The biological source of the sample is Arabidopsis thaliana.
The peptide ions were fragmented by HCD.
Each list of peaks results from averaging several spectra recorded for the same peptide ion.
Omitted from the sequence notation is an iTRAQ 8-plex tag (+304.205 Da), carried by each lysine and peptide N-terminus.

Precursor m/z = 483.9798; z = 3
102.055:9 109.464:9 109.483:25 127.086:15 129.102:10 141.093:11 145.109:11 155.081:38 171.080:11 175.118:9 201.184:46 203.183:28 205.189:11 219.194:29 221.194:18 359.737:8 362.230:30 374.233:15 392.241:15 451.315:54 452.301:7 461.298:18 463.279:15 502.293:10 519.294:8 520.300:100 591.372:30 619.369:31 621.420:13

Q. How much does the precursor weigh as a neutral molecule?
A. 1448.918 Da, the result of (m/z minus 1.00728) times 3.

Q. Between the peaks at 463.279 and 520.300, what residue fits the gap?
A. Subtraction gives 57.021, which matches the residue mass of glycine (G) (57.021).

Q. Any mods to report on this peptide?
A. No, nothing to report.

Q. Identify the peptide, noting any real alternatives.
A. SAGVLPGIK
Probability: 0.99

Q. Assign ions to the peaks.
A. 451.315 y1 | 621.420 y3 | 359.737 y4++ | 392.241 b1 | 463.279 b2 | 520.300 b3 | 619.369 b4 | 502.293 b3-H2O | 591.372 a4

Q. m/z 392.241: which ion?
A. The annotation at m/z 392.241 is b1, which stands for the first residue (S), charge 1+.

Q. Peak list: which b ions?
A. b1, b2, b3 and b4.

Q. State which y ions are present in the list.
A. y1, y3 and y4.

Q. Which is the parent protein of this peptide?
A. Fructose-bisphosphate aldolase 6, cytosolic (FBA6, Q9SJQ9), residues 95 to 103.